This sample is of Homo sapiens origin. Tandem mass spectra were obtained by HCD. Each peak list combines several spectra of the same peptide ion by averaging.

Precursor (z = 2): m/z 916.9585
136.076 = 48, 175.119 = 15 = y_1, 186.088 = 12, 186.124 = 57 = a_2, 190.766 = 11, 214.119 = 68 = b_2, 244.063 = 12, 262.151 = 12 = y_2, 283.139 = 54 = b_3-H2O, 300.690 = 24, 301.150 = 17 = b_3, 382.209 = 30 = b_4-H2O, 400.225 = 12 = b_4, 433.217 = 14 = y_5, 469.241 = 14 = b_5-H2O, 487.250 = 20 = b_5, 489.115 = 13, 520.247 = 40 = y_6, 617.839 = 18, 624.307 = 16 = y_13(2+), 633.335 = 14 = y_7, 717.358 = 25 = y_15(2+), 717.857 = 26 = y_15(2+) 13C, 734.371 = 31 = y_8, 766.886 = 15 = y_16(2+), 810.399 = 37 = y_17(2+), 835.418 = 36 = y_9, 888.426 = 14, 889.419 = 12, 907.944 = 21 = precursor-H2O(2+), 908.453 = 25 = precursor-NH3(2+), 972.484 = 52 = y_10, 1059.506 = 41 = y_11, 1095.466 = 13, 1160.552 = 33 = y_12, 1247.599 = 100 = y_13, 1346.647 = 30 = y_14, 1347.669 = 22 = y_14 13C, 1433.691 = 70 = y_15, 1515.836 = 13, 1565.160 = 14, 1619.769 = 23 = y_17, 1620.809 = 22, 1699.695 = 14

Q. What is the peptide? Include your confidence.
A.
- NVSVSVSTSHTTISGGGSR [very high, 99%]

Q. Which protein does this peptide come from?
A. Keratin, type II cytoskeletal 1 (KRT1, P04264), residues 500 to 518.